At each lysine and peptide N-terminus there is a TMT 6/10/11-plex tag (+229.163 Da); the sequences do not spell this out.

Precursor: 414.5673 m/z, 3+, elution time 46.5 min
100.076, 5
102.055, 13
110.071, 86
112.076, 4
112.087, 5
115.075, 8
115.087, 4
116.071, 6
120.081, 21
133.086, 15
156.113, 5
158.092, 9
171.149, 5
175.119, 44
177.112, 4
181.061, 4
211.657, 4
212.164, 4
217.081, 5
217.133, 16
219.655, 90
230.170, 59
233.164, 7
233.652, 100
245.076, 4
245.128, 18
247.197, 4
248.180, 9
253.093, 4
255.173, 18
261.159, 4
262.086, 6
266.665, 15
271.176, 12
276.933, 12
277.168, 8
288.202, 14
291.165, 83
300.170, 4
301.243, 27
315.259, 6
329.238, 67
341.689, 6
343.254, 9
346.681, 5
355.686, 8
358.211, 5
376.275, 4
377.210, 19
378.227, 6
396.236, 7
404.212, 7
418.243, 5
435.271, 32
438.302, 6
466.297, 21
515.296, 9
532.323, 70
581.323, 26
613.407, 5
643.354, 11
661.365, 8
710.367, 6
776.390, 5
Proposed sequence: VHDEPFLR (near certain, 99%)
Modifications: only the fixed ones | Explained intensity: 75% | Backbone bonds with an ion: 7 of 7 | Specificity: one end was not made by the enzyme
Fragment matches: 102.055 is immonium E | 110.071 is immonium H | 112.087 is immonium R-NH3 | 120.081 is immonium F | 158.092 is y(1)-NH3 | 175.119 is y(1) | 217.081 is internal-DE-CO | 217.133 is internal-PF-CO | 230.170 is cleaved tag | 233.164 is internal-FL-CO | 233.652 is b(2)^2+ | 245.076 is internal-DE | 245.128 is internal-PF | 253.093 is internal-HD | 261.159 is internal-FL | 266.665 is y(4)^2+ | 271.176 is y(2)-NH3 | 288.202 is y(2) | 291.165 is b(3)^2+ | 301.243 is a(1) | 329.238 is b(1) | 346.681 is b(4)-H2O^2+ | 355.686 is b(4)^2+ | 358.211 is internal-PFL | 404.212 is b(5)^2+ | 418.243 is y(3)-NH3 | 435.271 is y(3) | 438.302 is a(2) | 466.297 is b(2) | 515.296 is y(4)-NH3 | 532.323 is y(4) | 581.323 is b(3) | 643.354 is y(5)-H2O | 661.365 is y(5) | 710.367 is b(4) | 776.390 is y(6)

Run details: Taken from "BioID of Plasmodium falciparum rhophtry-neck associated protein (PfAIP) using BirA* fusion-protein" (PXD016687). Sample from Plasmodium falciparum. The study characterises the rhoptry protein ARO and its interacting protein AIP in Plasmodium falciparum and their role in red blood cell invasion. Proximity biotinylation (DiQ-BioID) was used: parasites expressing PfAIP-2xFKBP-GFP and a mCherry-FRB-BirA* ligase were split into rapalog-treated and untreated cultures, biotinylated proteins were enriched and compared by TMT labelling. Conditions of this sample: material: schizont-infected erythrocytes; genotype: PfAIP-2xFKBP-GFP with mCherry-FRB-BirA* ligase; extract: streptavidin enrichment of biotinylated proteins; method: TMT labelling, nanoLC-MS/MS Q Exactive Plus, positive DDA; mixed samples: rapalog-treated and untreated. The proteins were cleaved with trypsin.